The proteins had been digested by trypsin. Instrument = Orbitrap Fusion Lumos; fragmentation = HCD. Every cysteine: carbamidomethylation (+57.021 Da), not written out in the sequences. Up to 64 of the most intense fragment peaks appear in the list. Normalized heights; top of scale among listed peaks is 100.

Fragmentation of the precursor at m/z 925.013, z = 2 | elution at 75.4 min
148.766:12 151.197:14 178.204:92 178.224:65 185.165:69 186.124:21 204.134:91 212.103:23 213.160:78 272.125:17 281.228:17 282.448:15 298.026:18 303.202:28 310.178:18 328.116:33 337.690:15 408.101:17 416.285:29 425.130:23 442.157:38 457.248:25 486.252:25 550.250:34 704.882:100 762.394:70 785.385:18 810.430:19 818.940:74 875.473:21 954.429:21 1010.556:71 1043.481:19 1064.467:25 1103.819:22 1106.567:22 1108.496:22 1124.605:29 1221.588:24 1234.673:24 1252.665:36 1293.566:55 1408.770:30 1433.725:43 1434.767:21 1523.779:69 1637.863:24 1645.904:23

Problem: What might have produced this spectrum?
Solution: {"VLLDGVQNPRPEDLVGK": "almost certain"}

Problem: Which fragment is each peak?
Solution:
204.134,y2
303.202,y3
416.285,y4
1010.556,y9
1124.605,y10
1252.665,y11
1408.770,y13
704.882,y13²⁺
1523.779,y14
762.394,y14²⁺
818.940,y15²⁺
875.473,y16²⁺
213.160,b2
1433.725,b13
1645.904,b15
186.124,y2-H2O
1234.673,y11-H2O
810.430,y15-NH3²⁺
185.165,a2
212.103,internal NP
272.125,internal DGV